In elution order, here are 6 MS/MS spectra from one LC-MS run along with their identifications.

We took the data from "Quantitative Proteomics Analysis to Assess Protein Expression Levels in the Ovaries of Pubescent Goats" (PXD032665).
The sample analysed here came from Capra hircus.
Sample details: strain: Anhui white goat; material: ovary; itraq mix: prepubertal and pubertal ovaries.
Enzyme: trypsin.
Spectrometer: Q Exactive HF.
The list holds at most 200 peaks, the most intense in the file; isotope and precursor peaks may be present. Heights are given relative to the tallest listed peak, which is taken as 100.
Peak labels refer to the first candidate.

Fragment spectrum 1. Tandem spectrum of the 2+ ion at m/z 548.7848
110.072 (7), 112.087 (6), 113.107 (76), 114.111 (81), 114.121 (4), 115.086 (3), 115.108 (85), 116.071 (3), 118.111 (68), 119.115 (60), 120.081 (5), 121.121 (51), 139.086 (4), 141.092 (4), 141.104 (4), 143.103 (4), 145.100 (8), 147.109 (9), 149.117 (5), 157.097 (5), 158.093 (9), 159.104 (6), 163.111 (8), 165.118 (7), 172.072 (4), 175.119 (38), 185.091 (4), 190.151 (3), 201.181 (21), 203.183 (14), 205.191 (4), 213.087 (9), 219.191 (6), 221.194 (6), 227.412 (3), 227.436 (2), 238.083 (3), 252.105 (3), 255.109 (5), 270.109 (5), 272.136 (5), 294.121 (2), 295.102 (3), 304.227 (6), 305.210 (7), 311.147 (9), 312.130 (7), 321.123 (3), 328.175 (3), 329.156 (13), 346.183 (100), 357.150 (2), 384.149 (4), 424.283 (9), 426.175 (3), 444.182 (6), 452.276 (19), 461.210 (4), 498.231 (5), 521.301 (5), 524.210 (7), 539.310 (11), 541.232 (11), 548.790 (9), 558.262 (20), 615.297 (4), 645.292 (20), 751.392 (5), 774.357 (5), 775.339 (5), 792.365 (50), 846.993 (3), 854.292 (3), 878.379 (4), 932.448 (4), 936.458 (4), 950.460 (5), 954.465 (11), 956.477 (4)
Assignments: 112.087 immonium R-NH3, 113.107 reporter ion, 114.111 reporter ion, 114.121 reporter ion, 115.108 reporter ion, 118.111 reporter ion, 119.115 reporter ion, 121.121 reporter ion, 157.097 int. SP-CO, 158.093 y1-NH3, 172.072 int. GN, 175.119 y1, 185.091 int. SP, 213.087 int. PD, 270.109 int. PDG, 272.136 y2-NH3, 305.210 tag ion, 329.156 y3-NH3, 346.183 y3, 384.149 int. PDGN, 424.283 a1, 444.182 y4-NH3, 452.276 b1, 461.210 y4, 521.301 b2-H2O, 539.310 b2, 541.232 y5-NH3, 548.790 prec++, 558.262 y5, 645.292 y6, 751.392 b4
Proposed peptide: [+304.2054]-FSPDGNR
Estimated confidence: secure
Close rivals: n/a
Precursor error: -5.9 ppm
Intensity explained: 72%

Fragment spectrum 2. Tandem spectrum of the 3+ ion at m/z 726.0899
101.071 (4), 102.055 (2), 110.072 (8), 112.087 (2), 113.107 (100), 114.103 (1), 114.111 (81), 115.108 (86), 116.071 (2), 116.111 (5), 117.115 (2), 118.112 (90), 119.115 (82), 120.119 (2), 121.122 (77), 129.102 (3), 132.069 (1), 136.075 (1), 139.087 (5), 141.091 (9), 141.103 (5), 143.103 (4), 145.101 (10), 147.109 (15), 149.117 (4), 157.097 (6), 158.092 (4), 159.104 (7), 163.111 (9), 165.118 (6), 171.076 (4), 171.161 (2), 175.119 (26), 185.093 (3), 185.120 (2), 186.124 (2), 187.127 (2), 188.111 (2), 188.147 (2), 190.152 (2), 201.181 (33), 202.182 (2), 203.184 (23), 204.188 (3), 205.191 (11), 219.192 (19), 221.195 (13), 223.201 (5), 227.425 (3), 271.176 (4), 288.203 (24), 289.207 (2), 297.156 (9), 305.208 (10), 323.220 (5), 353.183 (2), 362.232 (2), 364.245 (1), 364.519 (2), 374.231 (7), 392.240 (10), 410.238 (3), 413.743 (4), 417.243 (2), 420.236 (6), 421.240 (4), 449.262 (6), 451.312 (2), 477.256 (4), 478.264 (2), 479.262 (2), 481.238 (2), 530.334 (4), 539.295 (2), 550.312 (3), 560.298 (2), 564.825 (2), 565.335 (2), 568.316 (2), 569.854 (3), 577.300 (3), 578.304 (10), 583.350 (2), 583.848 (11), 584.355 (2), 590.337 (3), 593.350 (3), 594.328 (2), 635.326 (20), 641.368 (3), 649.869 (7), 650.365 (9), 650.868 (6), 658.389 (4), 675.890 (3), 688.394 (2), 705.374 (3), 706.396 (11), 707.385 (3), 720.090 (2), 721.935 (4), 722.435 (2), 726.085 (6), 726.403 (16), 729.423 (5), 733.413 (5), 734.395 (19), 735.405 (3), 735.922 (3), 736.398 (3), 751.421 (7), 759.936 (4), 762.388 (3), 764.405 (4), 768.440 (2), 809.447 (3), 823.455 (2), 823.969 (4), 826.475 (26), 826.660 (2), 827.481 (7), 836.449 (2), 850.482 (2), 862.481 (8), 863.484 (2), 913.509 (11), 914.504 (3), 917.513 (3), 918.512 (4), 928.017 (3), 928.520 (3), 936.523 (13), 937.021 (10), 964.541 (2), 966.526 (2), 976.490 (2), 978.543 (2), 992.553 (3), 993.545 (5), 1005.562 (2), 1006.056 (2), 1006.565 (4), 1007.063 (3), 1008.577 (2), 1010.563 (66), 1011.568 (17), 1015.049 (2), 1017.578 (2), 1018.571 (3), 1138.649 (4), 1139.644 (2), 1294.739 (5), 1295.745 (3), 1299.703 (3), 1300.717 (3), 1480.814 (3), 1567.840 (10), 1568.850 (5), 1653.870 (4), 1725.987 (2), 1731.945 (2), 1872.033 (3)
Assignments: 101.071 immonium Q, 102.055 immonium E, 112.087 immonium R-NH3, 113.107 reporter ion, 114.103 reporter ion, 114.111 reporter ion, 115.108 reporter ion, 116.111 reporter ion, 117.115 reporter ion, 118.112 reporter ion, 119.115 reporter ion, 120.119 reporter ion, 121.122 reporter ion, 129.102 int. GV-CO, 157.097 int. GV, 158.092 y1-NH3, 175.119 y1, 185.093 int. PS, 271.176 y2-NH3, 288.203 y2, 289.207 y2 13C, 297.156 int. PAQ, 353.183 int. PSPA, 364.245 a1, 392.240 b1, 410.238 int. PAQL, 413.743 y7++, 417.243 y3, 449.262 b2, 481.238 int. PSPAQ, 530.334 y4, 550.312 a3, 560.298 b3-H2O, 578.304 b3, 583.848 b6++, 584.355 b6++ 13C, 635.326 b4, 641.368 y5-NH3, 658.389 y5, 675.890 b8++, 720.090 prec-H2O+++, 721.935 y10++, 722.435 y10++ 13C, 726.085 prec+++, 729.423 y6, 734.395 b5, 751.421 b10-NH3++, 759.936 b10++, 809.447 y7-NH3, 823.969 b11++, 826.475 y7, 827.481 y7 13C, 913.509 y8, 936.523 b13-NH3++, 937.021 b13-NH3++ 13C, 992.553 y9-H2O, 993.545 y9-NH3, 1010.563 y9, 1011.568 y9 13C, 1872.033 b13-NH3
Proposed peptide: [+304.2054]-SGEGVK[+304.2054]PSPAQLELR
Estimated confidence: secure
Close rivals: n/a
Precursor error: +0.3 ppm
Intensity explained: 66%

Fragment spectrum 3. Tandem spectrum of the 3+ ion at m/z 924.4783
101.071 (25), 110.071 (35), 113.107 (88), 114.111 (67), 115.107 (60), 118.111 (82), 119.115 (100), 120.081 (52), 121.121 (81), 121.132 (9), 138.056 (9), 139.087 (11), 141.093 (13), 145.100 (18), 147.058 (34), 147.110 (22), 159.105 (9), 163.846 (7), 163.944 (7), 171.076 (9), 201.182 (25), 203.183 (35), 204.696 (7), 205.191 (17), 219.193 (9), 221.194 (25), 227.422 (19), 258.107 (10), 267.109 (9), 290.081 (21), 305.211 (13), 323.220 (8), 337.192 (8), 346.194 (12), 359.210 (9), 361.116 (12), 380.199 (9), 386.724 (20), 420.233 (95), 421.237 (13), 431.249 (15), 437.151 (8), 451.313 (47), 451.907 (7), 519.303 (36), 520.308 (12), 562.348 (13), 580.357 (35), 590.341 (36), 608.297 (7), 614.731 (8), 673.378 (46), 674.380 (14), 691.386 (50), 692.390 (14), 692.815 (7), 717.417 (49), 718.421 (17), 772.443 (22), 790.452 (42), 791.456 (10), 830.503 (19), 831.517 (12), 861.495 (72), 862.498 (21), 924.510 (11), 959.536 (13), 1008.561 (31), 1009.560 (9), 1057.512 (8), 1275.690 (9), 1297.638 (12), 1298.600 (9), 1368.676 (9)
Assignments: 101.071 immonium Q, 110.071 immonium H, 113.107 reporter ion, 114.111 reporter ion, 115.107 reporter ion, 118.111 reporter ion, 119.115 reporter ion, 121.121 reporter ion, 305.211 tag ion, 359.210 y3++, 420.233 b1, 421.237 b1 13C, 451.313 y1, 562.348 y2-H2O, 580.357 y2, 717.417 y3, 718.421 y3 13C, 830.503 y4, 959.536 y5, 1275.690 y8, 1297.638 b9, 1368.676 b10
Proposed peptide: [+304.2054]-DLATVAFC[+57.0215]DAQSTQEIHEK[+304.2054]
Estimated confidence: secure
Close rivals: n/a
Precursor error: +2.7 ppm
Intensity explained: 48%

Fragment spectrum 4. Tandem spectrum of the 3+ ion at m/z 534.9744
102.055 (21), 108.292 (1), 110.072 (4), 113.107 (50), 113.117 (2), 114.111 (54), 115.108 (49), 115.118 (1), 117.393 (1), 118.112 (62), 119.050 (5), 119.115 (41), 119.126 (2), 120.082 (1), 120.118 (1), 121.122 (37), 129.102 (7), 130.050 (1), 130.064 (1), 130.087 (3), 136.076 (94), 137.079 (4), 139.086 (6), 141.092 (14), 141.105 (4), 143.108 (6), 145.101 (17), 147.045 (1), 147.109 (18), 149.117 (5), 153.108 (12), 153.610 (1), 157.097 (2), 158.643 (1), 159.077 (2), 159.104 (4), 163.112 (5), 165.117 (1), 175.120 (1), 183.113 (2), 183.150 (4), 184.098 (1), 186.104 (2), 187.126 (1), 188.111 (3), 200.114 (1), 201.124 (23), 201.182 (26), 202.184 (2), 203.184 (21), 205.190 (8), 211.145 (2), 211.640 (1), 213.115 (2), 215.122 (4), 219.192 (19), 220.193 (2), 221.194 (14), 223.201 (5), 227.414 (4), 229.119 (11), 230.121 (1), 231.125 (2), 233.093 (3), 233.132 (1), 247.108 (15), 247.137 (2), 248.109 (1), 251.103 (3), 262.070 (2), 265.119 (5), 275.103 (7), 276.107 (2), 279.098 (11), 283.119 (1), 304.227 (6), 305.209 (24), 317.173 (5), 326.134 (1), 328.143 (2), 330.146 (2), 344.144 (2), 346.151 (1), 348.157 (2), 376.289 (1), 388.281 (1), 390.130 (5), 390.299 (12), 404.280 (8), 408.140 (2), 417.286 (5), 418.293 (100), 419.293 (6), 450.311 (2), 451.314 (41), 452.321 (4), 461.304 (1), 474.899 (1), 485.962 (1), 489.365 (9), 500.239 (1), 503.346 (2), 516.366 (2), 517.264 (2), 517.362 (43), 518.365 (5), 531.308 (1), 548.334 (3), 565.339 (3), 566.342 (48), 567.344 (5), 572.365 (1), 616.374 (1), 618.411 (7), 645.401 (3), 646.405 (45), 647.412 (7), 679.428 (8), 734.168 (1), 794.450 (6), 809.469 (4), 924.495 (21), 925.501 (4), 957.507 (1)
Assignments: 102.055 immonium E, 113.107 reporter ion, 113.117 reporter ion, 114.111 reporter ion, 115.108 reporter ion, 115.118 reporter ion, 118.112 reporter ion, 119.115 reporter ion, 120.118 reporter ion, 121.122 reporter ion, 136.076 immonium Y, 137.079 immonium Y 13C, 201.124 int. VE-CO, 229.119 int. VE, 230.121 int. VE 13C, 251.103 int. YD-CO, 279.098 int. YD, 305.209 tag ion, 344.144 int. DID, 390.130 int. EYD-H2O, 390.299 a1, 408.140 int. EYD, 418.293 b1, 419.293 b1 13C, 451.314 y1, 452.321 y1 13C, 489.365 a2, 517.362 b2, 518.365 b2 13C, 548.334 y2-H2O, 566.342 y2, 567.344 y2 13C, 618.411 a3, 646.405 b3, 647.412 b3 13C, 679.428 y3, 794.450 y4, 809.469 b4, 924.495 b5, 925.501 b5 13C, 957.507 y5
Proposed peptide: [+304.2054]-LVEYDIDK[+304.2054]
Estimated confidence: secure
Close rivals: n/a
Precursor error: -7.0 ppm
Intensity explained: 71%

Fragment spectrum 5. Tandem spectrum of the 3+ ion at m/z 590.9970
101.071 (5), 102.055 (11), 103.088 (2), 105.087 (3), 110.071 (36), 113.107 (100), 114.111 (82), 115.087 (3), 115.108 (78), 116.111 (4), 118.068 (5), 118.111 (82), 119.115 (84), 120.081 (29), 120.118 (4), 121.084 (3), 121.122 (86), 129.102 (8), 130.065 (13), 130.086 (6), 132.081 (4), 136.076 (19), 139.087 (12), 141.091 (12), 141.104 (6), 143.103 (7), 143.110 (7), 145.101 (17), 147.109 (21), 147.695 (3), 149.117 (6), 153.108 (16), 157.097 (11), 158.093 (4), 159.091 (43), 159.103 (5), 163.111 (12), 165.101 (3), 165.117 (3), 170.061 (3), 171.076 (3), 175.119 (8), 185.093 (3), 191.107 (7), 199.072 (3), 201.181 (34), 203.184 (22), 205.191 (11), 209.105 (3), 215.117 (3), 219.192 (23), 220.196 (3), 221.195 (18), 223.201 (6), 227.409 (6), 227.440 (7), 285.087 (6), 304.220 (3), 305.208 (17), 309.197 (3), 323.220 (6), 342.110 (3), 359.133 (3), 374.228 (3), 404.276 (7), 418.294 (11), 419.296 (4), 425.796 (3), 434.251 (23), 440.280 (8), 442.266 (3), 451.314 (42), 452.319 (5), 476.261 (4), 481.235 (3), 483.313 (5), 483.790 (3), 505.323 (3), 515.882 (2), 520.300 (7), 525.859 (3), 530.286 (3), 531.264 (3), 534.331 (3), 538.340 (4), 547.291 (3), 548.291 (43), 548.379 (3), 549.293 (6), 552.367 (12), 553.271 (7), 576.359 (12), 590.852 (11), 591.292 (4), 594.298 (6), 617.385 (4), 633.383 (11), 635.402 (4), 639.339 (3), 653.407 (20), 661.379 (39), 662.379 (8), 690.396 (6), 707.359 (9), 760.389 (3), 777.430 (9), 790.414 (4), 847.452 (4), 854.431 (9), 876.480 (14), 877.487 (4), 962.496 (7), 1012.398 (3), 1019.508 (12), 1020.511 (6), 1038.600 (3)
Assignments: 102.055 immonium E, 113.107 reporter ion, 114.111 reporter ion, 115.108 reporter ion, 116.111 reporter ion, 118.111 reporter ion, 119.115 reporter ion, 120.118 reporter ion, 121.122 reporter ion, 159.091 immonium W, 305.208 tag ion, 359.133 int. WDG, 434.251 b1, 451.314 y1, 452.319 y1 13C, 520.300 a2, 530.286 b2-H2O, 531.264 b2-NH3, 547.291 y7-NH3++, 548.291 b2, 549.293 b2 13C, 552.367 y2, 633.383 a3, 635.402 y3-H2O, 653.407 y3, 661.379 b3, 662.379 b3 13C, 847.452 b4, 962.496 b5, 1019.508 b6, 1020.511 b6 13C
Proposed peptide: [+304.2054]-ENIWDGVTTK[+304.2054]
Estimated confidence: secure
Close rivals: n/a
Precursor error: -4.6 ppm
Intensity explained: 56%

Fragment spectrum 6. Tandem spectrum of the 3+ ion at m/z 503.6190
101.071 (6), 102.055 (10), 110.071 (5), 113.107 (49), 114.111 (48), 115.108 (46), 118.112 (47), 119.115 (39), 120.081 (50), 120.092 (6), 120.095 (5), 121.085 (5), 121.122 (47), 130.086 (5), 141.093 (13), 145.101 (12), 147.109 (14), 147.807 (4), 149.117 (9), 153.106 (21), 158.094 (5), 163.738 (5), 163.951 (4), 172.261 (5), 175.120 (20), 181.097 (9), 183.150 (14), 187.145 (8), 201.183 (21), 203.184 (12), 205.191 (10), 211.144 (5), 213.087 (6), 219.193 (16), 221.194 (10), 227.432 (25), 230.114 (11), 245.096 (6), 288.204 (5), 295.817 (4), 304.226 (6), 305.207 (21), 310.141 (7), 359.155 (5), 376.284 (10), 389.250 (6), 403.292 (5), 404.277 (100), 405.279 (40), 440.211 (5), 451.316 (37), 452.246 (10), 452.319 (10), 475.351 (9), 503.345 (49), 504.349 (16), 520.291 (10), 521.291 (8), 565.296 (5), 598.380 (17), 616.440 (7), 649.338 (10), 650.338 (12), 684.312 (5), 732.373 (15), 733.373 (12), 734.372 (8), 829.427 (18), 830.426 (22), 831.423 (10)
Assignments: 102.055 immonium E, 113.107 reporter ion, 114.111 reporter ion, 115.108 reporter ion, 118.112 reporter ion, 119.115 reporter ion, 121.122 reporter ion, 158.094 y1-NH3, 175.120 y1, 288.204 y2, 376.284 a1, 389.250 y3, 404.277 b1, 405.279 b1 13C, 475.351 a2, 520.291 y4, 616.440 b3, 649.338 y5, 732.373 y6-CH4SO, 733.373 y6-CH4SO 13C, 734.372 y6-CH4SO 13C2, 829.427 y7-CH4SO
Proposed peptide: [+304.2054]-VVLPM[+15.9949]EMTIR
Estimated confidence: secure
Close rivals: n/a
Precursor error: -3.8 ppm
Intensity explained: 49%